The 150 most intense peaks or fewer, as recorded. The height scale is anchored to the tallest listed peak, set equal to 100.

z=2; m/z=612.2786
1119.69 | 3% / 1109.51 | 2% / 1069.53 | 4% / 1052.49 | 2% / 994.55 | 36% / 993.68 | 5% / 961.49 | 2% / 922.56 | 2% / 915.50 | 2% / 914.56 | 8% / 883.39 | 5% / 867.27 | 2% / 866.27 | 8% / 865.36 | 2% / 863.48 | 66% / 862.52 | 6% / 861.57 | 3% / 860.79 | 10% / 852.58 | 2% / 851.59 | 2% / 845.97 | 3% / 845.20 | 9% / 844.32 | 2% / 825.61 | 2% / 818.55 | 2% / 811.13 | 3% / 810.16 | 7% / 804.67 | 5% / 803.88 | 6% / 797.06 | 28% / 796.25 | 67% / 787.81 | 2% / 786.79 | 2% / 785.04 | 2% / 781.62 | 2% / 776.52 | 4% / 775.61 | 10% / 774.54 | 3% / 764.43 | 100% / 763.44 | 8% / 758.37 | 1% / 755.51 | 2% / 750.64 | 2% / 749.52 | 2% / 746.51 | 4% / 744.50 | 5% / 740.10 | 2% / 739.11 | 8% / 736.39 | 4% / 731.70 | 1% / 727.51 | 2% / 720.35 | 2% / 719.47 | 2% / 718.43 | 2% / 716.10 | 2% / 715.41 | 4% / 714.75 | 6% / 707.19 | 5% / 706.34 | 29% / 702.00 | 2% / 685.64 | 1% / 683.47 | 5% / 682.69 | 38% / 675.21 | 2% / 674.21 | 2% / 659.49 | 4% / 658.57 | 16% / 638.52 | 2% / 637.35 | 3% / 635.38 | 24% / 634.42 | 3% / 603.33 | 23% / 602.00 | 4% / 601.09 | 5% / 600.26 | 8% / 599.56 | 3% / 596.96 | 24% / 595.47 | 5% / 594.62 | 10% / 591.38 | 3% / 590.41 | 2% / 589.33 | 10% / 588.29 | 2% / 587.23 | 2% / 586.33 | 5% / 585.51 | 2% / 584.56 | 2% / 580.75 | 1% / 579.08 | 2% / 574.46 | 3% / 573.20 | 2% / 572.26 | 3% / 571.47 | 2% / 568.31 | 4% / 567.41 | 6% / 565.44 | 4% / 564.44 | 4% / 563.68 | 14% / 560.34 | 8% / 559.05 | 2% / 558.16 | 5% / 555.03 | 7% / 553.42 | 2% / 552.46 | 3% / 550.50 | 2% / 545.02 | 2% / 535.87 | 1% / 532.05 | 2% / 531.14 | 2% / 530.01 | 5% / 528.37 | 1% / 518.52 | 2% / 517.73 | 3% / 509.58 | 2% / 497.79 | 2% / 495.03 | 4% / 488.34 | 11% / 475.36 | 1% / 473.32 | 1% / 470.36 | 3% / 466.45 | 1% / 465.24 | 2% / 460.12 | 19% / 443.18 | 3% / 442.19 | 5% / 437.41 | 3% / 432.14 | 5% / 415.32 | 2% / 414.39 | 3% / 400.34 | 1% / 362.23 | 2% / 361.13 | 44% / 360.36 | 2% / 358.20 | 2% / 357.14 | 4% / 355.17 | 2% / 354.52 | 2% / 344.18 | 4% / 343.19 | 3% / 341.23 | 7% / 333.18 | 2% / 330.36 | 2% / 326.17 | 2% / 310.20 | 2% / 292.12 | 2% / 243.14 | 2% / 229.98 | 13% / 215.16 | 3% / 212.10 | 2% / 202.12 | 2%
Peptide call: NDMVEFFGEK[Label:13C(6)15N(2)]
Certainty: 0.99
Chemical formula: C48[13C]6H78N10[15N]2O18S
Monoisotopic mass: 1222.5420 Da
Explained intensity: 39%
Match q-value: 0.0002
Protein: 5-methyltetrahydropteroyltriglutamate--homocysteine methyltransferase (metE, A6QE38)
Residues: 477-486
Taxon: Staphylococcus aureus
Stretches of unproven order: G8-E9
Peak assignments: 229.98: b2, 333.18: a3, 341.23: y3, 343.19: b3-H2O, 344.18: b3-NH3, 361.13: b3, 362.23: b3 M+1, 442.19: b4-H2O, 460.12: b4, 488.34: y4, 572.26: b5-NH3, 589.33: b5, 590.41: b5 M+1, 603.33: prec-H2O 2+, 635.38: y5, 736.39: b6, 764.43: y6, 863.48: y7, 883.39: b7, 994.55: y8, 1069.53: b9, 1109.51: y9

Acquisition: The sample comes from Staphylococcus aureus subsp. aureus str. Newman. Peptides were produced with trypsin as the protease. The technique used to fragment the peptides was CID. Fragment m/z values are accurate only to about 0.5.